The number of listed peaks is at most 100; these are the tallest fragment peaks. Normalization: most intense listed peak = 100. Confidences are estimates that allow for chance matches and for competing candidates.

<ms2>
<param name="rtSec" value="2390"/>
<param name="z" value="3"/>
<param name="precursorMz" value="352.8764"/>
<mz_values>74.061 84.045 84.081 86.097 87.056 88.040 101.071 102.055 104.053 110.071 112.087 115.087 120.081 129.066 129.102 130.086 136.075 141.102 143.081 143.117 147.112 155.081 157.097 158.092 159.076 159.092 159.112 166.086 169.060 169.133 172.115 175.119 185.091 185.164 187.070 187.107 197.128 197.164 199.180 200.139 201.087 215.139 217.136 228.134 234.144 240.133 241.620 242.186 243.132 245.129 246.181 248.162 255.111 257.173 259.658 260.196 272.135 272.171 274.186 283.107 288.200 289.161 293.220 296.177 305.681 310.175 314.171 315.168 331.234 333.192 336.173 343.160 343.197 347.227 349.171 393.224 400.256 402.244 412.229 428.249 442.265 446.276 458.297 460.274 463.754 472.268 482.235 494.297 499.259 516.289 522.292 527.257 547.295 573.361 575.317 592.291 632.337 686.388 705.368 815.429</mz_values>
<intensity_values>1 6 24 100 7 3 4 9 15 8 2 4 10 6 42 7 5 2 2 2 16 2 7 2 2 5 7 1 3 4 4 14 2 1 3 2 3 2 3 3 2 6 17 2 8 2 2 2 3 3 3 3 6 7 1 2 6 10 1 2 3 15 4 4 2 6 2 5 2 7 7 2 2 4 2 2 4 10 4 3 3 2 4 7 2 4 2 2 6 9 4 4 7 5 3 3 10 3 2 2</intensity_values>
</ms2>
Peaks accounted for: 84.05: Imm-E-H2O | 84.08: Imm-K-NH3 | 86.10: Imm-L/I | 87.06: Imm-N | 102.06: Imm-E | 112.09: Imm-R-NH3 | 158.09: y1-NH3 | 175.12: y1 | 242.19: b2 | 272.14: y2-NH3 | 289.16: y2 | 315.17: int. KEG | 400.26: a4 | 402.24: y3 | 428.25: b4 | 463.75: y8-NH3^2 | 472.27: y8^2 | 499.26: y4-NH3 | 516.29: y4 | 686.39: y6 | 815.43: y7
Top candidate: LKEGININR (0.99)
Modifications: none
Precursor error: -1.3 ppm
Matched intensity: 39%
Bond coverage: 8 of 8
Order not fixed by the main ion series: none

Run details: Sample from Homo sapiens. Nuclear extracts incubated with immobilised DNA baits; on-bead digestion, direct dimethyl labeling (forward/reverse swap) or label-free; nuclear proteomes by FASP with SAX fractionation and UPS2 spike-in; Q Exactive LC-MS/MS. The sample: strain: K562; treatment: none (nuclear proteome); extract: nuclear extract, FASP digest; method: label-free, SAX fractionation; fraction: SAX pH 11. Enzyme: trypsin. Fragmentation was done with HCD.